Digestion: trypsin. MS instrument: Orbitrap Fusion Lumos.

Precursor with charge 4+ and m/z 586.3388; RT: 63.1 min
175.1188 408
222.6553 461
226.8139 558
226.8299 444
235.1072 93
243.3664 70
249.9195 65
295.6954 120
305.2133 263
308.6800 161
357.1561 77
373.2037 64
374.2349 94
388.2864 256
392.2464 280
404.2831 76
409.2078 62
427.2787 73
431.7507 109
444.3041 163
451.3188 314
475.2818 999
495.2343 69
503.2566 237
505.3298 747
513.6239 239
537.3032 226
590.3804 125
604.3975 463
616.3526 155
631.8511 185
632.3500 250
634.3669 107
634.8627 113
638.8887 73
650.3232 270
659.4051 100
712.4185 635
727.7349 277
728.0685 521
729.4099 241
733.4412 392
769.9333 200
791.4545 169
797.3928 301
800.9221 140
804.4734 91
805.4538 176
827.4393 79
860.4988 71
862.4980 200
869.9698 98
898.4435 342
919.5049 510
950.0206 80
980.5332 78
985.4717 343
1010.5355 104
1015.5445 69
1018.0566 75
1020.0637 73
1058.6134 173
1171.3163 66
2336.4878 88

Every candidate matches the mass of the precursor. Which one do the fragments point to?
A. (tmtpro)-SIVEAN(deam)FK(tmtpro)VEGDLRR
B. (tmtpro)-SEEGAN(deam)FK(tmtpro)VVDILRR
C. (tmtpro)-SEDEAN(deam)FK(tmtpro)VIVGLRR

(tmtpro)-SIVEAN(deam)FK(tmtpro)VEGDLRR, labeled A. The number of matched b and y ions is 21 for A, 6 for B and 5 for C.

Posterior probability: 99%
Peak assignments:
175.12: y1
222.66: y3++
305.21: tag ion
308.68: y5++
373.20: y6++
392.25: b1
427.28: y3-NH3
444.30: y3
475.28: y9+++
505.33: b2
513.62: y10+++
537.30: y11+++
604.40: b3
616.35: y5
638.89: y8++
712.42: y9++
733.44: b4
769.93: y10++
804.47: b5
805.45: y11++
827.44: y7-NH3
869.97: y12++
919.50: b6
950.02: b12++